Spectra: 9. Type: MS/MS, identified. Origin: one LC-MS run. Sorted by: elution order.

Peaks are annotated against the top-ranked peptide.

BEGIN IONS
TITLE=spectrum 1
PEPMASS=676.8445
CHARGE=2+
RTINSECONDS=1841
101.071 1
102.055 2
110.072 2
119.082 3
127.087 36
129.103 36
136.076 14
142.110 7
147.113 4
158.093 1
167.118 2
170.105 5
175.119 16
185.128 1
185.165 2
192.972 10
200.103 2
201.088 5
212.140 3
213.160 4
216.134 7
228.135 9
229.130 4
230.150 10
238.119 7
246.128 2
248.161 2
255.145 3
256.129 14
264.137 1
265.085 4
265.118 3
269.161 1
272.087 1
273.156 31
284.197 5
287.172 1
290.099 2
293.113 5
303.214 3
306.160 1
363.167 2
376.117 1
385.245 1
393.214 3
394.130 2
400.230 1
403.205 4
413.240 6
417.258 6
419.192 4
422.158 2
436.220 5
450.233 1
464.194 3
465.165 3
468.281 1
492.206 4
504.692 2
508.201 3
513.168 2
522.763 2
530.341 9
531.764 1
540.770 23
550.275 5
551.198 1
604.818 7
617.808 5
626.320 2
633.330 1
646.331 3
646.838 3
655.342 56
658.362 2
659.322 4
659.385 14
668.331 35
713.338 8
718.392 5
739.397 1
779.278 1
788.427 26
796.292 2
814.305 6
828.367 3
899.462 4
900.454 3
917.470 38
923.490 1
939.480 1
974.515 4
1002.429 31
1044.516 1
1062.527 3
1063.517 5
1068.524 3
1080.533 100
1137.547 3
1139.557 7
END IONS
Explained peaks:
ion	m/z
y1+	175.119
y2+	303.214
y3+	417.258
y4+	530.341
y5+	659.385
y6+	788.427
y7+	917.470
y8+	1080.533
y8++	540.770
y9++	604.818
b2+	273.156
b3+	436.220
y1-NH3+	158.093
y3-NH3+	400.230
y7-H2O+	899.462
y7-H2O++	450.233
y8-H2O+	1062.527
y8-NH3+	1063.517
y8-H2O++	531.764
b2-H2O+	255.145
b2-NH3+	256.129
b3-NH3+	419.192
precursor-NH3++	668.331
internal IN	228.135
internal YE-CO	265.118
internal YE	293.113
internal YEE	422.158
internal YEEE	551.198
imm(E)	102.055
imm(Y)	136.076
What it could be:
1) (carb)-TKYEEEINKR [0.99]

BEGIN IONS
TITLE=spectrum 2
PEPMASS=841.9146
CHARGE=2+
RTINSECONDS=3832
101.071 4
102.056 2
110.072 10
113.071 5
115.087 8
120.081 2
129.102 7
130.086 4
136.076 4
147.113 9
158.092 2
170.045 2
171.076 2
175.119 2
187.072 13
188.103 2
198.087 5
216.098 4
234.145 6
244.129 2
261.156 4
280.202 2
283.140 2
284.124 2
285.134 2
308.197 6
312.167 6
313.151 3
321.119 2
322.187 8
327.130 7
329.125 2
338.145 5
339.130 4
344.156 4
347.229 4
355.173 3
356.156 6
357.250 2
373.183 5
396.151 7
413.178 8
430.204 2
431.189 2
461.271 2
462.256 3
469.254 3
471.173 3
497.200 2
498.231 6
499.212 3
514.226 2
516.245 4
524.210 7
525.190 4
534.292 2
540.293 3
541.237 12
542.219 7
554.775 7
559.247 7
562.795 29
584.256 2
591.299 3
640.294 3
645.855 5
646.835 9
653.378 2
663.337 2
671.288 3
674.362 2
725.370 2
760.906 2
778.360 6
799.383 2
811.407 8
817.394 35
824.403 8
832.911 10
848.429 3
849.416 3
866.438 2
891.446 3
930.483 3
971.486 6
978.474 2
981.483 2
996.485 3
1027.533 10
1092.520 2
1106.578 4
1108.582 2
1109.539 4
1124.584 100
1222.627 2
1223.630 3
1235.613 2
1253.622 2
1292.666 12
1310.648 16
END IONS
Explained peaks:
ion	m/z
y1+	147.113
y2+	234.145
y3+	347.229
y4+	462.256
y5+	591.299
y7+	817.394
y8+	930.483
y9+	1027.533
y10+	1124.584
y10++	562.795
y11+	1253.622
y12+	1310.648
b2+	216.098
b3+	373.183
b4+	430.204
b5+	559.247
b8+	866.438
y1-H2O+	129.102
y1-NH3+	130.086
y7-H2O+	799.383
y10-H2O+	1106.578
y11-H2O+	1235.613
y13-H2O++	725.370
b2-H2O+	198.087
b3-H2O+	355.173
b3-NH3+	356.156
b4-NH3+	413.178
b5-H2O+	541.237
b5-NH3+	542.219
b8-H2O+	848.429
b8-NH3+	849.416
a1+	101.071
a2+	188.103
precursor-H2O++	832.911
internal GE	187.072
internal GEP	284.124
internal PPL	308.197
internal R(cit)GE	344.156
internal SR(cit)GE	431.189
internal PEED	471.173
internal PPLPE	534.292
internal PEEDL	584.256
internal PPLPEE	663.337
internal PEEDLS	671.288
imm(E)	102.056
What it could be:
1) QSR(cit)GEPPLPEEDLSK [0.99]

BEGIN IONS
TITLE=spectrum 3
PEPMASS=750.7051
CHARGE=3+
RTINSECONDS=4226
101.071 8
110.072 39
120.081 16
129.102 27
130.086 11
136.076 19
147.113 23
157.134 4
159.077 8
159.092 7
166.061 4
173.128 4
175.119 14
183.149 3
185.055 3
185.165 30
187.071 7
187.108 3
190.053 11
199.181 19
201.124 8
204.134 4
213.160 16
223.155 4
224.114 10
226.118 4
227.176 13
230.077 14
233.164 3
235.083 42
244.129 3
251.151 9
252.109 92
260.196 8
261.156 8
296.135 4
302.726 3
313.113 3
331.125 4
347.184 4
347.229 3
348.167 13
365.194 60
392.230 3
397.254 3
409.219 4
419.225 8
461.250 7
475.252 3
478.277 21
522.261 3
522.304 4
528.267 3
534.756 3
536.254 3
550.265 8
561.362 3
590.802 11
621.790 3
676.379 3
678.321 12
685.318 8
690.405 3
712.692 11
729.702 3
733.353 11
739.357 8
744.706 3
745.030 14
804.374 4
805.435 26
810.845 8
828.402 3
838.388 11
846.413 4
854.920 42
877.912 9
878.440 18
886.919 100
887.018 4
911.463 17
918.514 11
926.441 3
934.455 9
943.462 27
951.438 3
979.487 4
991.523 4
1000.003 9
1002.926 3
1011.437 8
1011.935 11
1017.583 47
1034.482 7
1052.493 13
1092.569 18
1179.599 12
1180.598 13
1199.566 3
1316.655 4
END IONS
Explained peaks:
ion	m/z
y1+	147.113
y2+	261.156
y4+	419.225
y5+	550.265
y6+	678.321
y8+	878.440
y9+	991.523
y10+	1092.569
y11+	1179.599
y12+	1316.655
y15++	838.388
y16++	886.919
y17++	943.462
y18++	1000.003
y19+++	712.692
b2+	252.109
b3+	365.194
b4+	478.277
b8+	934.455
b9++	536.254
b19++	1052.493
y1-H2O+	129.102
y1-NH3+	130.086
y2-NH3+	244.129
y16-CH4SO++	854.920
y16-H2O++	877.912
y17-CH4SO++	911.463
b2-NH3+	235.083
b3-H2O+	347.184
b3-NH3+	348.167
b4-NH3+	461.250
a2+	224.114
precursor-H2O+++	744.706
precursor-NH3+++	745.030
internal GT	159.077
internal IS-CO	173.128
internal IL-CO	199.181
internal IS	201.124
internal HI-CO	223.155
internal IL	227.176
internal HI	251.151
imm(Q)	101.071
imm(H)	110.072
y11+ iso1	1180.598
What it could be:
1) NHILPPM(ox)DHSTISLQMGTNK [0.99]

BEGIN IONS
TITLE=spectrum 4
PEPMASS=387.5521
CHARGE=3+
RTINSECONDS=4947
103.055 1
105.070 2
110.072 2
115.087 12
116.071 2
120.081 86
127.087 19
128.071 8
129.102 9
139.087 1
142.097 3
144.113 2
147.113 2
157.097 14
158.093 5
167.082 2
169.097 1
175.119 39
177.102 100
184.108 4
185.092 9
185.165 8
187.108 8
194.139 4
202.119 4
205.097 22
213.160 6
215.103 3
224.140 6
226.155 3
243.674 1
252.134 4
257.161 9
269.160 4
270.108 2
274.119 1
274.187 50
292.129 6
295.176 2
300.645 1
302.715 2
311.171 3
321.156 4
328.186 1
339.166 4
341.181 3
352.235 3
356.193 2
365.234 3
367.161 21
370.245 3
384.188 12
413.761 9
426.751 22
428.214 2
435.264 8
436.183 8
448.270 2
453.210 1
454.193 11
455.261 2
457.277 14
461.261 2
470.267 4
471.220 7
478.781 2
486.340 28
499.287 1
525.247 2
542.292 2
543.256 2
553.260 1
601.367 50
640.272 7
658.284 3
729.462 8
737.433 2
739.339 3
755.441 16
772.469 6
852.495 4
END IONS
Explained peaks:
ion	m/z
y1+	175.119
y2+	274.187
y3++	194.139
y4+	486.340
y4++	243.674
y5+	601.367
y6+	729.462
y6++	365.234
y7++	413.761
y8++	457.277
y1-NH3+	158.093
y2-NH3+	257.161
y3-NH3+	370.245
y8-H2O++	448.270
b5-NH3+	543.256
b6-NH3+	658.284
internal SP-CO	157.097
internal SP-H2O	167.082
internal SP	185.092
internal VL-CO	185.165
internal DV-CO	187.108
internal VL	213.160
internal DV	215.103
internal PK	226.155
internal DVL	328.186
internal PKD	341.181
internal SPKD	428.214
imm(F)	120.081
What it could be:
1) (carb)-GFSPKDVLVR [0.95]

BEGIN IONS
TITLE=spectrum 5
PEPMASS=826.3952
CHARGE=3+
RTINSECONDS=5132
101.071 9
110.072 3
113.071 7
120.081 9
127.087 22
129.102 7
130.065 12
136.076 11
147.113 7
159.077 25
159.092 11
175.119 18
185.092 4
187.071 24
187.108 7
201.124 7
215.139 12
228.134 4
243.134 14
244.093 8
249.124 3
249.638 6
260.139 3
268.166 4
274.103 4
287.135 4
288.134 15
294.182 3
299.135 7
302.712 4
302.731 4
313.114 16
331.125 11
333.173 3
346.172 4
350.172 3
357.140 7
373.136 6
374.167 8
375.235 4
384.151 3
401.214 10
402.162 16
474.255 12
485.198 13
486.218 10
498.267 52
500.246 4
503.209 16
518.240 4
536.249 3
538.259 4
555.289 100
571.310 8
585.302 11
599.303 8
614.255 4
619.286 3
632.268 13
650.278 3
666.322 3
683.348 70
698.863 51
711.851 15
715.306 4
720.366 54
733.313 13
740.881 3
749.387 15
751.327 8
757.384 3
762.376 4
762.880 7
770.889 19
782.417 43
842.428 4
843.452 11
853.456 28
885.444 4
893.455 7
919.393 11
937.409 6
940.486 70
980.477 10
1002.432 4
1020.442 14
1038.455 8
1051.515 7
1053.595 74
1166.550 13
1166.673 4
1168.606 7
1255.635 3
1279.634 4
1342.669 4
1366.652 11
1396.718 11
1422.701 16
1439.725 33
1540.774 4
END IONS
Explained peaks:
ion	m/z
y1+	175.119
y3+	401.214
y4+	498.267
y4++	249.638
y5+	555.289
y6+	683.348
y7+	782.417
y8+	853.456
y9+	940.486
y11+	1168.606
y12+	1255.635
y13+	1342.669
y14+	1439.725
y14++	720.366
y15+	1540.774
y15++	770.889
b2+	187.071
b3+	274.103
b4+	331.125
b5+	402.162
b6+	503.209
b7+	650.278
b8+	751.327
b9+	937.409
b10+	1038.455
y2-NH3+	287.135
y5-NH3+	538.259
y6-NH3+	666.322
y6-H2O++	333.173
y14-NH3+	1422.701
y14-NH3++	711.851
y15-NH3++	762.376
b4-H2O+	313.114
b5-H2O+	384.151
b6-H2O+	485.198
b7-H2O+	632.268
b8-H2O+	733.313
b9-H2O+	919.393
b10-H2O+	1020.442
a2+	159.077
a5+	374.167
internal PS	185.092
internal VQ	228.134
internal TF	249.124
internal TW-CO	260.139
internal TW	288.134
internal TFT	350.172
internal PSSGK(carb)	500.246
internal TFTW	536.249
imm(Q)	101.071
imm(F)	120.081
imm(W)	159.092
What it could be:
1) DASGATFTWTPSSGK(carb)SAVQGPPER [0.99]

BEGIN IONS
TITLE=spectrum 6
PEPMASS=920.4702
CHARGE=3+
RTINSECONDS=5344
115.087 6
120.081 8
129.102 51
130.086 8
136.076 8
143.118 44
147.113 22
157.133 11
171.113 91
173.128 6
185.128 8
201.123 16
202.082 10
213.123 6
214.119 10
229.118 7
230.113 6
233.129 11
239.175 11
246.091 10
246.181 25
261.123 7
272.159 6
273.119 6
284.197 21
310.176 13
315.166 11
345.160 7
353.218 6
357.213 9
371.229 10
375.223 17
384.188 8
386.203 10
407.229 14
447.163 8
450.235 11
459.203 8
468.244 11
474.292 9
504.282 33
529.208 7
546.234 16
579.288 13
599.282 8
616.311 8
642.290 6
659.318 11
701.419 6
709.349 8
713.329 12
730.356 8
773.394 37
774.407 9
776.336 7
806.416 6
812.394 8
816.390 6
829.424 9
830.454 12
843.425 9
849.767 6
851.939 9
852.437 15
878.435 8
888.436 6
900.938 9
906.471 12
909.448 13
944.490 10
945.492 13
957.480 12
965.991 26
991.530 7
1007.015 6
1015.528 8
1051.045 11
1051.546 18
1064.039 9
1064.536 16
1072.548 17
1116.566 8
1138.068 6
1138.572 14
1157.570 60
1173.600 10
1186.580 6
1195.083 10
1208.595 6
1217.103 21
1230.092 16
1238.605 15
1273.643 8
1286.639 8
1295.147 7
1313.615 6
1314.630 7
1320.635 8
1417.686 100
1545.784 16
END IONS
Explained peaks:
ion	m/z
y1+	147.113
y2+	246.181
y3+	375.223
y4+	474.292
y6+	701.419
y7+	830.454
y8+	945.492
y10+	1157.570
y10++	579.288
y11+	1320.635
y12+	1417.686
y12++	709.349
y13+	1545.784
y13++	773.394
y14++	851.939
y15++	909.448
y16++	965.991
y17++	1015.528
y18++	1072.548
y19++	1138.068
y20++	1195.083
y21++	1238.605
y22++	1295.147
b2+	171.113
b3+	284.197
b4+	371.229
b6+	616.311
b7+	730.356
b8+	829.424
y1-H2O+	129.102
y1-NH3+	130.086
y3-H2O+	357.213
y14-NH3++	843.425
y15-NH3++	900.938
y16-NH3++	957.480
y17-NH3++	1007.015
y18-NH3++	1064.039
y20-NH3++	1186.580
y21-NH3++	1230.092
y22-NH3++	1286.639
b4-H2O+	353.218
b5-NH3+	468.244
b6-NH3+	599.282
b7-NH3+	713.329
b8-NH3+	812.394
a2+	143.118
internal AL-CO	157.133
internal LS-CO	173.128
internal AL	185.128
internal LS	201.123
internal SN	202.082
internal NV	214.119
internal ID	229.118
internal PY-CO	233.129
internal NM	246.091
internal PY	261.123
internal ALS	272.159
internal DR(cit)	273.119
internal LSN	315.166
internal MNV	345.160
internal IDR(cit)	386.203
internal SNMN	447.163
internal NMNV	459.203
imm(Y)	136.076
y14++ iso1	852.437
y18-NH3++ iso1	1064.536
y19++ iso1	1138.572
What it could be:
1) VALSNMNVIDR(cit)KPYPDDENLVEVK [0.99]

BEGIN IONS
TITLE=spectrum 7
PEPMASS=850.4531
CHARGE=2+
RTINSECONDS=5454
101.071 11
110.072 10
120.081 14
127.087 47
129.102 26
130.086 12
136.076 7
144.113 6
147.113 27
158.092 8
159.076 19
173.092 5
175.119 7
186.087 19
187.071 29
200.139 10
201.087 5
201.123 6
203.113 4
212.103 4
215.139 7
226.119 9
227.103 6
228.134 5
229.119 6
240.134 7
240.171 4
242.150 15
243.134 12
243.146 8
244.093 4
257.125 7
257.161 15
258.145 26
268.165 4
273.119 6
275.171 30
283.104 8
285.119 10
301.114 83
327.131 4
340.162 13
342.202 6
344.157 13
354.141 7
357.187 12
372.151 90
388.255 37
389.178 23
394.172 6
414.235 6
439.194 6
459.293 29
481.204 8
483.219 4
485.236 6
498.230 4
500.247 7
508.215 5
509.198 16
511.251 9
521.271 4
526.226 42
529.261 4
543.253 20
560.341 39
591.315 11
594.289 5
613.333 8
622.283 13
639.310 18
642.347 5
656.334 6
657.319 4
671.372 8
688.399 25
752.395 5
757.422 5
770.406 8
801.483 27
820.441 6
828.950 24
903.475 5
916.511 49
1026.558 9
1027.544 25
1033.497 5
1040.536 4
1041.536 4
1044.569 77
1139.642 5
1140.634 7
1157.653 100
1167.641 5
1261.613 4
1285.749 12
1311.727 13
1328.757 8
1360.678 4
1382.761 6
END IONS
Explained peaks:
ion	m/z
y1+	147.113
y2+	275.171
y3+	388.255
y4+	459.293
y5+	560.341
y6+	688.399
y7+	801.483
y8+	916.511
y9+	1044.569
y10+	1157.653
y11+	1328.757
y13++	757.422
b2+	187.071
b3+	301.114
b4+	372.151
b5+	543.253
b6+	656.334
y1-H2O+	129.102
y1-NH3+	130.086
y2-H2O+	257.161
y2-NH3+	258.145
y6-NH3+	671.372
y9-H2O+	1026.558
y9-NH3+	1027.544
y10-H2O+	1139.642
y10-NH3+	1140.634
y11-NH3+	1311.727
y12-NH3+	1382.761
b3-H2O+	283.104
b4-H2O+	354.141
b5-NH3+	526.226
b6-NH3+	639.310
a2+	159.076
a3+	273.119
a4+	344.157
internal AN-CO	158.092
internal TA	173.092
internal AN	186.087
internal DL-CO	201.123
internal DL	229.119
internal LQ	242.150
internal AK(carb)	243.146
internal QD	244.093
internal ANA	257.125
internal NAK(carb)	357.187
internal LQTA	414.235
internal QDLQ	485.236
imm(Q)	101.071
What it could be:
1) DANAK(carb)LQDLQTALQK [0.99]

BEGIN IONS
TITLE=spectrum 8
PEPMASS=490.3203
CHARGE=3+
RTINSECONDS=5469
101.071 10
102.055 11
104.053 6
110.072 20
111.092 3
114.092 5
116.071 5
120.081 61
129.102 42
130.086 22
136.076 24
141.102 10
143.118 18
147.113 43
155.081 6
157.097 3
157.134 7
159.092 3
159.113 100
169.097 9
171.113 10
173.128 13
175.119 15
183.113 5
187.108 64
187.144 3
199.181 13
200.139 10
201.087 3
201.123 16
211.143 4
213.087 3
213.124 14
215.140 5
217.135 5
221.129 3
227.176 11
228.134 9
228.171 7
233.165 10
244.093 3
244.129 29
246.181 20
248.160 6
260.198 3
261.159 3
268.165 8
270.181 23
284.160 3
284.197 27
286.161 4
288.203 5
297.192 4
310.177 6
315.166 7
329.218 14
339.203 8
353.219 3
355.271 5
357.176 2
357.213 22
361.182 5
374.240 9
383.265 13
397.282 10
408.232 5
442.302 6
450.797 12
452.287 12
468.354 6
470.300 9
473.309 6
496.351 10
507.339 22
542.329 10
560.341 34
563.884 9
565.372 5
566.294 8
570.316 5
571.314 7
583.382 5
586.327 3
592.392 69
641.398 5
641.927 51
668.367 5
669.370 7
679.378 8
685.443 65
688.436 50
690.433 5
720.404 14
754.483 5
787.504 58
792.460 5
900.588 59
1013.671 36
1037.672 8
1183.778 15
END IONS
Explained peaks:
ion	m/z
y1+	147.113
y2+	246.181
y3+	374.240
y4+	473.309
y5+	560.341
y6+	688.436
y7+	787.504
y8+	900.588
y8++	450.797
y9+	1013.671
y9++	507.339
y10++	563.884
y11+	1183.778
y11++	592.392
y12++	641.927
y13++	685.443
b2+	187.108
y1-H2O+	129.102
y1-NH3+	130.086
y2-H2O+	228.171
y3-NH3+	357.213
y5-H2O+	542.329
y11-H2O++	583.382
b2-H2O+	169.097
b3-H2O+	268.165
a2+	159.113
internal GL-CO	143.118
internal VG	157.097
internal GL	171.113
internal LL-CO	199.181
internal VQ-CO	200.139
internal LL	227.176
internal VQ	228.134
internal SVG	244.129
internal VGL	270.181
internal GLL	284.197
internal SVQ	315.166
internal VGLL	383.265
internal GLLL	397.282
imm(Q)	101.071
What it could be:
1) VSVGLLLVKSVQVK [0.99]

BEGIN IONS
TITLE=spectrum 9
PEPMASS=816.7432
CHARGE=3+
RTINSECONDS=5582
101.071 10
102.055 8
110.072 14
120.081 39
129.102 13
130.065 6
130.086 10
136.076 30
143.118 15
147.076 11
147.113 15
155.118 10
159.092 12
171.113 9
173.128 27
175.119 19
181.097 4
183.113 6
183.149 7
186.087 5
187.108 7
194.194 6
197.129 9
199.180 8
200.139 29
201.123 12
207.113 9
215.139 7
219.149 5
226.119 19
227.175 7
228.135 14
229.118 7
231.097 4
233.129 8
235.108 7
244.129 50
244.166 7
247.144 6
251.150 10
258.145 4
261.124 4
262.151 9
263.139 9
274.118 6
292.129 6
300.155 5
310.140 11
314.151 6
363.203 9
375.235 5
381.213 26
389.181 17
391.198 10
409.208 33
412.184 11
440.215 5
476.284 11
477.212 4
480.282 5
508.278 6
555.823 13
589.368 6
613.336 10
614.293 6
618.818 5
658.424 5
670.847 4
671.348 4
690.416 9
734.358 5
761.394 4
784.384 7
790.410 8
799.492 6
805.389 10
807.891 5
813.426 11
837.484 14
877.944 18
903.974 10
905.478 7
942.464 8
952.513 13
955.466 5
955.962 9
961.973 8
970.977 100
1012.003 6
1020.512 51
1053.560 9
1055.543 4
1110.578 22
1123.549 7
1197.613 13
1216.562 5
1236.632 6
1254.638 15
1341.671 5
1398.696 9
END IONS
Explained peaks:
ion	m/z
y1+	175.119
y9++	555.823
y10++	613.336
y11++	670.847
y13++	813.426
y14++	877.944
y15++	942.464
y16++	970.977
y17++	1020.512
b3+	310.140
b4+	409.208
b5+	508.278
y16-H2O++	961.973
y17-NH3++	1012.003
b3-H2O+	292.129
b4-H2O+	391.198
a2+	181.097
a4+	381.213
a5+	480.282
imm(Q)	101.071
imm(E)	102.055
imm(H)	110.072
imm(W)	159.092
y11++ iso1	671.348
What it could be:
1) (pyro)-QPTVVGEEWVDDHSRETVILR [0.99]

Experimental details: The analysed material came from Homo sapiens. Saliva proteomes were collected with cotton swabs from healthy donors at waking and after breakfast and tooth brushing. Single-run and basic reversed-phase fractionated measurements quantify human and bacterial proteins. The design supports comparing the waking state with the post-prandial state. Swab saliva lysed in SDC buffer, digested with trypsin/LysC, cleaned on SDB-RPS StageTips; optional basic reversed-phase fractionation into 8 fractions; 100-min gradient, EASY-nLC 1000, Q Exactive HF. Experimental condition: material: saliva; clinical group: healthy; fraction: 6. Peptides were generated by digestion with trypsin. The technique used to fragment the peptides was HCD.